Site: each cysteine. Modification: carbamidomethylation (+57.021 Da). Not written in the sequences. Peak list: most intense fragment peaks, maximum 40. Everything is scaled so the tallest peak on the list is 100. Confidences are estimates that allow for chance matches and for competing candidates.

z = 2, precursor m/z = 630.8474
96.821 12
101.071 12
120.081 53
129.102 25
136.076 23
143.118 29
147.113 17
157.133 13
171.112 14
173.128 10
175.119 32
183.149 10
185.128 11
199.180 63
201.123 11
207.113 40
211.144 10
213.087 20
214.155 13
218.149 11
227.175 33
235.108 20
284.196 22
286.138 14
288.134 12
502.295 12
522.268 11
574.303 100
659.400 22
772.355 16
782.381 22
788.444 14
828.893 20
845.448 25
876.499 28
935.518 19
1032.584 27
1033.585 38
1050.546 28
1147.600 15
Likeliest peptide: IPDFEGLSALAK
How sure: near certain
Precursor error: +3.2 ppm
Explained intensity: 34%
Cleavages seen: 6 of 11
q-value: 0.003
Measured neutral mass: 1259.680 Da
Peak identities: y11++ at 574.303, immonium F at 120.081, y10+ at 1050.546, y1-H2O+ at 129.102, y9+ at 935.518, y1+ at 147.113, y11+ at 1147.600, y8+ at 788.444, y2-NH3+ at 201.123, y2+ at 218.149, b2+ at 211.144, a2+ at 183.149

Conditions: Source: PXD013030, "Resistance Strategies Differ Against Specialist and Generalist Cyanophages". Sample conditions: organism: Synechococcus; treatment: cyanophage infection. Cleaved with trypsin. Spectra from Q Exactive, fragmentation method HCD.